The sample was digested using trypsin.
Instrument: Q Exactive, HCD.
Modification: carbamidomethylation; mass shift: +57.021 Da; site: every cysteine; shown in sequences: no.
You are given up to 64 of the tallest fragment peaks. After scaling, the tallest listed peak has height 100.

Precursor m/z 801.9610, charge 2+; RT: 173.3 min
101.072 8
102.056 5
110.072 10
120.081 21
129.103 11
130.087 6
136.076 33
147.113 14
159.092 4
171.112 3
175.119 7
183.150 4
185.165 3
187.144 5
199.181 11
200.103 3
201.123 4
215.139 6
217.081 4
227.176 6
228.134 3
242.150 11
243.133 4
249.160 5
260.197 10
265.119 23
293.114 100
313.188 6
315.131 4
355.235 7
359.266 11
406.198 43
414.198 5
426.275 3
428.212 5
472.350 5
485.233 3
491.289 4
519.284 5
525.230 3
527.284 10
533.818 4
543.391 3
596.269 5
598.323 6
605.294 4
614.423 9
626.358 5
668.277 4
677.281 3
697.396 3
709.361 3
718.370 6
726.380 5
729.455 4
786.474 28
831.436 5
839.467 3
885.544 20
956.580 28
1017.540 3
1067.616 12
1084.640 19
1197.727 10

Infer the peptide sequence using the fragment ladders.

The precursor appears at m/z 801.9610 with charge 2+; its neutral mass is 1601.907 Da.

y ions in order from the C-terminus, measured from water plus a proton (19.018):
y1 147.113: +128.095 = K
y2 260.197: +113.084 = L/I
y3 359.266: +99.069 = V
y4 472.350: +113.084 = L/I
y5 543.391: +71.041 = A
y6 614.423: +71.032 = A
y7 729.455: +115.032 = D
y8 786.474: +57.019 = G
y9 885.544: +99.070 = V
y10 956.580: +71.036 = A
y11 1084.640: +128.060 = Q
y12 1197.727: +113.087 = L/I
End of the y ladder to MH+: 405.19 = an open gap

Stepping through the b ions from the N-terminus, beginning from a proton (1.007):
b2 293.114: +292.107 = a gap that fits E + Y (order open)
b3 406.198: +113.084 = L/I
b4 519.284: +113.086 = L/I

Sequence with mass gaps: {292.107}LLQAVGDAALVLK. I and L are not distinguished.

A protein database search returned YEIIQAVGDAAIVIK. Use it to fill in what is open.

292.107 = YE (calculated 292.106)
Calculated mass 1601.903 Da; observed 1601.907 Da.

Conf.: 0.99
Assigned peaks:
  101.072 Imm-Q
  102.056 Imm-E
  129.103 y(1)-H2O
  130.087 y(1)-NH3
  136.076 Imm-Y
  147.113 y(1)
  171.112 int AV
  199.181 int II-CO
  200.103 int QA
  215.139 int EI-CO
  227.176 int II
  228.134 int AVG
  242.150 int IQ
  243.133 int EI
  260.197 y(2)
  265.119 a(2)
  293.114 b(2)
  313.188 int IQA
  315.131 int GDAA
  355.235 int IIQ
  359.266 y(3)
  406.198 b(3)
  426.275 int IIQA
  472.350 y(4)
  491.289 a(4)
  519.284 b(4)
  533.818 y(11)-H2O++
  543.391 y(5)
  614.423 y(6)
  729.455 y(7)
  786.474 y(8)
  885.544 y(9)
  956.580 y(10)
  1067.616 y(11)-NH3
  1084.640 y(11)
  1197.727 y(12)